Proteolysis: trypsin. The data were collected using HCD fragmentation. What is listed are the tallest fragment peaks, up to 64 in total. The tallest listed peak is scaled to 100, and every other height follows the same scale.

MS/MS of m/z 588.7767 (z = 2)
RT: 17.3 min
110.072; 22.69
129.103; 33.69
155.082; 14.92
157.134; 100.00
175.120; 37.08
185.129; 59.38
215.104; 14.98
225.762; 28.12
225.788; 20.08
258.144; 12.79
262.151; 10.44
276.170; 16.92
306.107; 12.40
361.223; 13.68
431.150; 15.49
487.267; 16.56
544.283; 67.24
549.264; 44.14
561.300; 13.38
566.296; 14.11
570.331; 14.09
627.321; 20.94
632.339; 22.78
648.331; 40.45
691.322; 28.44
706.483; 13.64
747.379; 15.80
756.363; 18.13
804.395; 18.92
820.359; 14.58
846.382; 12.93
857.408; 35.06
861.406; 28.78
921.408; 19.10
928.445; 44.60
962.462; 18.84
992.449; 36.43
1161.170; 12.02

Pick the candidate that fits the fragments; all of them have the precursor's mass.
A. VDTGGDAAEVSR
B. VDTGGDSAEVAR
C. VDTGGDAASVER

Candidate A. Matches (b and y ions) = 9 for A, 6 for B and 7 for C.

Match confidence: 0.99
Explained peaks:
m/z 175.120: y1
m/z 215.104: b2
m/z 262.151: y2
m/z 361.223: y3
m/z 544.283: y5-NH3
m/z 561.300: y5
m/z 632.339: y6
m/z 804.395: y8
m/z 861.406: y9
m/z 962.462: y10